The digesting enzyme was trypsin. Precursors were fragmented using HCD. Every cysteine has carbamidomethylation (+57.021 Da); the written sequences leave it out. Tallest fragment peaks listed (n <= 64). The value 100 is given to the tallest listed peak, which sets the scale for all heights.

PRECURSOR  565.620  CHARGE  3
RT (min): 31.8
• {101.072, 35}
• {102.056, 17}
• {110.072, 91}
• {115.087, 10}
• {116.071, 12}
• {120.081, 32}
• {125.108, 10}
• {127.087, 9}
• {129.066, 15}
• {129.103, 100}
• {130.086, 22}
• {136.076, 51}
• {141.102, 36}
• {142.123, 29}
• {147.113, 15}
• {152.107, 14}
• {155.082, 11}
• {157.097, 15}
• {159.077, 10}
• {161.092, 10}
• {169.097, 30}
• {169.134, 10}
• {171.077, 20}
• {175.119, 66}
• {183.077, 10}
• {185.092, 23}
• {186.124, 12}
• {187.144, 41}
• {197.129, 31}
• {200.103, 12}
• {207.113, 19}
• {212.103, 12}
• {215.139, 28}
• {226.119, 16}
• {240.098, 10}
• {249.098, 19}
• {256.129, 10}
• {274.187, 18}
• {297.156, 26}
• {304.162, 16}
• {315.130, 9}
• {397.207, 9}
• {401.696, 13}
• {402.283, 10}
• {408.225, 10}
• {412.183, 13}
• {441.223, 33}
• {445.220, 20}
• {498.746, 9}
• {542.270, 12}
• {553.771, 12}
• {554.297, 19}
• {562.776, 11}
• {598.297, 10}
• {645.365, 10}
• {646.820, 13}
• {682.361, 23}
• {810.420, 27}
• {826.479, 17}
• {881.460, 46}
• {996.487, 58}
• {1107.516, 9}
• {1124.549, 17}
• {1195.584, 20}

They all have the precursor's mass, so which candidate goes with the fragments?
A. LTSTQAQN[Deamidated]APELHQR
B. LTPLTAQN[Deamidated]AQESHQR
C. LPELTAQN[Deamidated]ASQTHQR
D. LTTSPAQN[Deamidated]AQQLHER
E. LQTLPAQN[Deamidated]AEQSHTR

D.

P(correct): 99%
Labelled peaks:
- 101.072: Q immonium
- 102.056: E immonium
- 110.072: H immonium
- 141.102: internal PA-CO
- 157.097: internal SP-CO
- 169.097: internal PA
- 175.119: y1
- 185.092: internal SP
- 187.144: a2
- 197.129: b2-H2O
- 200.103: internal AQ
- 215.139: b2
- 256.129: internal SPA
- 297.156: internal PAQ
- 304.162: y2
- 315.130: internal AQN[Deamidated]
- 397.207: y6-NH3 2+
- 412.183: internal PAQN[Deamidated]
- 441.223: y3
- 498.746: y8 2+
- 553.771: y9-H2O 2+
- 554.297: y4
- 562.776: y9 2+
- 598.297: y10 2+
- 646.820: y11 2+
- 682.361: y5
- 810.420: y6
- 881.460: y7
- 996.487: y8
- 1107.516: y9-NH3
- 1124.549: y9
- 1195.584: y10